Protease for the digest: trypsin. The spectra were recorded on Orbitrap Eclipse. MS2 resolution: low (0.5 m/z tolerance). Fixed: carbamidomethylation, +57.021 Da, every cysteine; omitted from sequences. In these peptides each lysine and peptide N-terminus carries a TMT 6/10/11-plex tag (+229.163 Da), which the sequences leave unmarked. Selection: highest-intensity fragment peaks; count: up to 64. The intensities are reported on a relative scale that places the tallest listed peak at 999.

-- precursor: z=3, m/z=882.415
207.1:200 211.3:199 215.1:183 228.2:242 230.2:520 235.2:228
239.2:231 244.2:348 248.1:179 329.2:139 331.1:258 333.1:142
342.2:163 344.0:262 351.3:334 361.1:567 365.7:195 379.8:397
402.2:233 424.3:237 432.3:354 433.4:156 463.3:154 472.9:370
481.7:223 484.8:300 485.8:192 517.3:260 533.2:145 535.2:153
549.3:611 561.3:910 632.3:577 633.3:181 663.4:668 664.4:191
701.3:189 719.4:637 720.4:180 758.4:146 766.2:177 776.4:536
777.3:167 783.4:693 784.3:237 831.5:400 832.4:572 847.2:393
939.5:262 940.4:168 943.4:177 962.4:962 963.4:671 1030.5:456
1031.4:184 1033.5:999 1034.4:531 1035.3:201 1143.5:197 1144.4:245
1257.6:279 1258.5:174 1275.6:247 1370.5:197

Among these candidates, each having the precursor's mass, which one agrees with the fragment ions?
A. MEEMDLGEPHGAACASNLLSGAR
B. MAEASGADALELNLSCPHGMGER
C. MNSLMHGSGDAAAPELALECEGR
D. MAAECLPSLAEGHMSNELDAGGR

B: MAEASGADALELNLSCPHGMGER.

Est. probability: 99%
Peak identities: 361.1 [y3] | 549.3 [y5] | 783.4 [y7] | 943.4 [y8] | 1030.5 [y9] | 1143.5 [y10] | 1257.6 [y11] | 432.3 [b2] | 561.3 [b3] | 632.3 [b4] | 719.4 [b5] | 776.4 [b6] | 424.3 [b7++] | 962.4 [b8] | 1033.5 [b9] | 1275.6 [b11] | 701.3 [b5-H2O] | 758.4 [b6-H2O] | 533.2 [a3] | 633.3 [b4 iso1] | 720.4 [b5 iso1] | 777.3 [b6 iso1] | 784.3 [y7 iso1] | 963.4 [b8 iso1] | 1031.4 [y9 iso1] | 1034.4 [b9 iso1] | 1258.5 [y11 iso1]